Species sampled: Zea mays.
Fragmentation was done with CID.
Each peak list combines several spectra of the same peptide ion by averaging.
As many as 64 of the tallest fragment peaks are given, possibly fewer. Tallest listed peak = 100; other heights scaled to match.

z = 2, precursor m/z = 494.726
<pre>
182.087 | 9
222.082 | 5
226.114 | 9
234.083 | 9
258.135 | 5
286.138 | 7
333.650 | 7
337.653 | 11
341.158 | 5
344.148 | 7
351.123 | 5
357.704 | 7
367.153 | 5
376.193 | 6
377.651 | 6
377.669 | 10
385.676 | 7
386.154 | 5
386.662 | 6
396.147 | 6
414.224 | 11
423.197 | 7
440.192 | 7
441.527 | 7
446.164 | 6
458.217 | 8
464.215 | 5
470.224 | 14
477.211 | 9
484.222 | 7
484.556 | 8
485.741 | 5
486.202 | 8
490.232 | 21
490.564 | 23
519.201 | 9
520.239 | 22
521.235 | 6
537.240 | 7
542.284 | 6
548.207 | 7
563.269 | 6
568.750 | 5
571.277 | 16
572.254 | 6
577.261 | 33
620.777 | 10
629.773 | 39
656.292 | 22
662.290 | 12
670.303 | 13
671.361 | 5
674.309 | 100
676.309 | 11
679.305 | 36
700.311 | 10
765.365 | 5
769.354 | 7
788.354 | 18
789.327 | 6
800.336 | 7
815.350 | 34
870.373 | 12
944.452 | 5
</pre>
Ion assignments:
y8 2+	337.653
y4	376.193
y9-H2O 2+	385.676
parent-NH3 2+	486.202
y6	520.239
y6 iso1	521.235
y7	577.261
y8-H2O	656.292
y8	674.309
y9	788.354
First choice: EANPGGSGSGR
How sure: firm
Mods: none | Chemical formula: C37H61N15O17 | Matched intensity: 31% | Backbone bonds with an ion: 5 of 10 | Stretches of unproven order: E1-A2, G6-S7, G8-R11